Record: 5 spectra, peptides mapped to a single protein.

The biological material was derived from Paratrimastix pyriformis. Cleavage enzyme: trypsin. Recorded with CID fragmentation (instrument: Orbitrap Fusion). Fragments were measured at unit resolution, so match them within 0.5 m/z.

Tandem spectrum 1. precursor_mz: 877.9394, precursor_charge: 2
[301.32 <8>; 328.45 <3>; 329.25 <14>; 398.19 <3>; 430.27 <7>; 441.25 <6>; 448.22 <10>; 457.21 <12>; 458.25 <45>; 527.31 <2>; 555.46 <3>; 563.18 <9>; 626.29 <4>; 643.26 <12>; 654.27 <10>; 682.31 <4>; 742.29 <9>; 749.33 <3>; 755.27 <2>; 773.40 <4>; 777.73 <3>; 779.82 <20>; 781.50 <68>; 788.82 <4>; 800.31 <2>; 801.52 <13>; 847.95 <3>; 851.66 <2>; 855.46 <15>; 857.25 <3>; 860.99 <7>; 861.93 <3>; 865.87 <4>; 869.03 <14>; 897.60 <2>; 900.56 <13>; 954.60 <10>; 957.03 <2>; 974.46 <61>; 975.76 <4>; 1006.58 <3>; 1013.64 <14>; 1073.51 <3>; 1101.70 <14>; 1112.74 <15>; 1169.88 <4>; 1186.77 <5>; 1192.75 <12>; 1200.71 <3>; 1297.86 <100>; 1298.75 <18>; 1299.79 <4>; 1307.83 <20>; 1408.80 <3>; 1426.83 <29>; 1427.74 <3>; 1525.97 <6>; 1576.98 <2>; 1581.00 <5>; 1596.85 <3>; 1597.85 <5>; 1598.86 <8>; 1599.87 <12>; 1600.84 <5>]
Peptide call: [TMT6plex]-GVAPQVPQWDPTAC[Carbamidomethyl]
Estimated probability: 98%
Alternative assignments: n/a
Assignments: 781.50 -> b6, 974.46 -> y8, 1307.83 -> b10, 869.03 -> prec-H2O 2+, 1192.75 -> b9, 457.21 -> b3, 654.27 -> a5, 448.22 -> y4, 563.18 -> y5, 430.27 -> y4-H2O, 682.31 -> b5, 749.33 -> y6, 1073.51 -> y9, 1006.58 -> b8, 1576.98 -> b13

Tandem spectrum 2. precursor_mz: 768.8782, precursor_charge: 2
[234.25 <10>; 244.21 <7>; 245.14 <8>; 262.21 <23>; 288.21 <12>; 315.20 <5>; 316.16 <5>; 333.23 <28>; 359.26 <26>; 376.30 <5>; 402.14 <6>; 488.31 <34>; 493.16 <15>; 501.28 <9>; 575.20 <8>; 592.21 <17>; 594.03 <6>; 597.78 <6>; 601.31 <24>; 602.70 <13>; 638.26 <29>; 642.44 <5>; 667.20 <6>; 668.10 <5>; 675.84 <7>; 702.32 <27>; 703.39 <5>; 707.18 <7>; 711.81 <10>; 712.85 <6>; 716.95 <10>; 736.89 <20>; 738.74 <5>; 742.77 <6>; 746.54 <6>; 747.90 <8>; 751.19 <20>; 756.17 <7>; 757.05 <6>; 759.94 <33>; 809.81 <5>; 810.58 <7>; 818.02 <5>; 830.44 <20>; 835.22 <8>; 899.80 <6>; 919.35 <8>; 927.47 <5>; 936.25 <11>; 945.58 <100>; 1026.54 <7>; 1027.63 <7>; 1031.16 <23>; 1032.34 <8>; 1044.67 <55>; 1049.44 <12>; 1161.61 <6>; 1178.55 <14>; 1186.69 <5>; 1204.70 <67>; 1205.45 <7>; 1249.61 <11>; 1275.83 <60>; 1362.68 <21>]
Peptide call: NFAC[Carbamidomethyl]VDQTLEALR
Estimated probability: 99%
Alternative assignments: n/a
Assignments: 945.58 -> y8, 1204.70 -> y10, 1275.83 -> y11, 1044.67 -> y9, 488.31 -> y4, 759.94 -> prec-H2O 2+, 638.26 -> y11 2+, 333.23 -> b3, 702.32 -> y6, 359.26 -> y3, 601.31 -> y5, 262.21 -> b2, 1362.68 -> b12, 830.44 -> y7, 592.21 -> b5, 493.16 -> b4, 1178.55 -> b10, 602.70 -> y10 2+, 288.21 -> y2, 1049.44 -> b9, 1249.61 -> b11, 936.25 -> b8, 234.25 -> a2, 711.81 -> y12 2+, 245.14 -> b2-NH3, 835.22 -> b7, 575.20 -> b5-NH3, 919.35 -> b8-NH3, 707.18 -> b6, 244.21 -> b2-H2O, 1026.54 -> y9-H2O, 1161.61 -> b10-NH3, 315.20 -> b3-H2O, 703.39 -> y6 isotope, 927.47 -> y8-H2O, 1186.69 -> y10-H2O

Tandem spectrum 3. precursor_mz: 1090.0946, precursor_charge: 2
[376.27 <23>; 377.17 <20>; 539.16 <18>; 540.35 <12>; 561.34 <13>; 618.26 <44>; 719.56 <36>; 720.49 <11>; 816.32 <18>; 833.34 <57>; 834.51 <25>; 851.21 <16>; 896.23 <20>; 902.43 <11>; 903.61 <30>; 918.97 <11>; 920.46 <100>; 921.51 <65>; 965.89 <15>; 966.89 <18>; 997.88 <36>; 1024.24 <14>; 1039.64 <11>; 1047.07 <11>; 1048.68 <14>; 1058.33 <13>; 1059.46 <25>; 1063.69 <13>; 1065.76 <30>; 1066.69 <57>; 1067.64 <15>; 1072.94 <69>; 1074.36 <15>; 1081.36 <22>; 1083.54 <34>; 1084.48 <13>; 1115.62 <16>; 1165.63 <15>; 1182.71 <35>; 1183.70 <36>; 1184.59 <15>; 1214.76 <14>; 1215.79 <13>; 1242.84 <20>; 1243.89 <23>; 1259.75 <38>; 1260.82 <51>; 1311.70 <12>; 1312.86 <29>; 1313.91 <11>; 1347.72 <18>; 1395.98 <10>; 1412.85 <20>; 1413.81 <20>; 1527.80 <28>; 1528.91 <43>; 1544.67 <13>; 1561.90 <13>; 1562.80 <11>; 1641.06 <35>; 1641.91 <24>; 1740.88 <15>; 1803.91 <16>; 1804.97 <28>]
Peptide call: LNVLVLDTEVYSNTGGQK[TMT6plex]
Estimated probability: 99%
Alternative assignments: n/a
Assignments: 920.46 -> y7, 921.51 -> y7 isotope, 833.34 -> y6, 618.26 -> y4, 1259.75 -> b11, 719.56 -> y5, 1182.71 -> y9, 1641.06 -> y13, 1083.54 -> y8, 903.61 -> y7-NH3, 1527.80 -> y12, 834.51 -> y6 isotope, 1641.91 -> y13 isotope, 376.27 -> y1, 1081.36 -> prec-H2O 2+, 1413.81 -> y11 isotope, 1412.85 -> y11, 1242.84 -> b11-NH3, 539.16 -> b5, 1803.91 -> b17, 1165.63 -> y9-NH3, 1561.90 -> b14, 1084.48 -> y8 isotope, 561.34 -> y3, 1311.70 -> y10, 1562.80 -> b14 isotope, 720.49 -> y5 isotope

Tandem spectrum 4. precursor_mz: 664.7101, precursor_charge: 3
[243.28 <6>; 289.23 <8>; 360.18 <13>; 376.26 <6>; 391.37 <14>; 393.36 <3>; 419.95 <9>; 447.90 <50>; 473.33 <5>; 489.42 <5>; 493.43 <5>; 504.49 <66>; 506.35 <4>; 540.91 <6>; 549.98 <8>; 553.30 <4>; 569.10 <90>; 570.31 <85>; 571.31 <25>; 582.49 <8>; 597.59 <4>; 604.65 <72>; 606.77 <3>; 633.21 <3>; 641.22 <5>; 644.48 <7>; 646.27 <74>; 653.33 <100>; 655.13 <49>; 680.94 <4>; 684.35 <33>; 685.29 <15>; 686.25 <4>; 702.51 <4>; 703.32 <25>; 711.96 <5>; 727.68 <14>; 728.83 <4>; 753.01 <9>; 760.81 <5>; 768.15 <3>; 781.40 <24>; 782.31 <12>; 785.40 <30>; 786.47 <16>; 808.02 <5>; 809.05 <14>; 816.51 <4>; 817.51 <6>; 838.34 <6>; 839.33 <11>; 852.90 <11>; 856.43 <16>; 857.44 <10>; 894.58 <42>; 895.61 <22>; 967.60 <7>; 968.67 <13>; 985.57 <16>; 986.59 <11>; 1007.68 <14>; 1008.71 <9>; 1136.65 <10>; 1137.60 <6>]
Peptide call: [TMT6plex]-IYFQLLEATNPIANR
Estimated probability: 99%
Alternative assignments: n/a
Assignments: 653.33 -> b3, 569.10 -> b7 2+, 570.31 -> y5, 604.65 -> b8 2+, 504.49 -> b6 2+, 447.90 -> b5 2+, 655.13 -> b9 2+, 894.58 -> b5, 684.35 -> y6, 785.40 -> y7, 703.32 -> b10-H2O 2+ or b10-NH3 2+, 571.31 -> y5 isotope, 781.40 -> b4, 895.61 -> b5 isotope, 786.47 -> y7 isotope, 856.43 -> y8, 985.57 -> y9, 685.29 -> y6 isotope, 391.37 -> b4 2+, 1007.68 -> b6, 360.18 -> y3, 782.31 -> b4 isotope, 852.90 -> b13 2+, 986.59 -> y9 isotope, 1136.65 -> b7, 857.44 -> y8 isotope, 1008.71 -> b6 isotope, 419.95 -> y8-H2O 2+, 549.98 -> y10 2+, 289.23 -> y2, 540.91 -> y10-H2O 2+, 1137.60 -> b7 isotope, 711.96 -> b10 2+, 493.43 -> y9 2+, 808.02 -> b12-H2O 2+, 473.33 -> y4, 506.35 -> b2, 553.30 -> y5-NH3, 393.36 -> y7 2+

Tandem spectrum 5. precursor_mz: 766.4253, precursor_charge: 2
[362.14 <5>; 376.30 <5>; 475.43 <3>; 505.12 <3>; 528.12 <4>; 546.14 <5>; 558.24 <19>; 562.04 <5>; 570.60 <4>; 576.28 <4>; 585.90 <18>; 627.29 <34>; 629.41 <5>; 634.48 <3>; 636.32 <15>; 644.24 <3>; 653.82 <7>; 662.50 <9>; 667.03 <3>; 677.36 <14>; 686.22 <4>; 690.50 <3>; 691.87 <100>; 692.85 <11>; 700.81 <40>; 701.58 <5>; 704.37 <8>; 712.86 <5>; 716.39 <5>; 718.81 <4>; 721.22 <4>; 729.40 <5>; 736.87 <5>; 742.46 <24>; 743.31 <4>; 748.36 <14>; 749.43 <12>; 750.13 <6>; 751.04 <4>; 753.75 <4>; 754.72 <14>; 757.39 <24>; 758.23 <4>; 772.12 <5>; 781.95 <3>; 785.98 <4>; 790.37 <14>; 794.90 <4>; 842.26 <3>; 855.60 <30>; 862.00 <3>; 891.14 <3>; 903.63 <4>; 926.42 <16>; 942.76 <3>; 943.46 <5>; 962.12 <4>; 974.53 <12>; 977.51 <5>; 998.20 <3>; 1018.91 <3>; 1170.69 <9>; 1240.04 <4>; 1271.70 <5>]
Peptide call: [TMT6plex]-NTIAIIADETEL
Estimated probability: 99%
Alternative assignments: n/a
Assignments: 855.60 -> b6, 757.39 -> prec-H2O 2+, 742.46 -> b5, 558.24 -> b3, 790.37 -> y7, 677.36 -> y6, 974.53 -> y9, 1170.69 -> b9, 362.14 -> y3, 629.41 -> b4, 1271.70 -> b10, 743.31 -> b5 isotope

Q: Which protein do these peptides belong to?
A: Pyruvate:ferredoxin oxidoreductase (PAPYR_12211, A0ABQ8U3W5).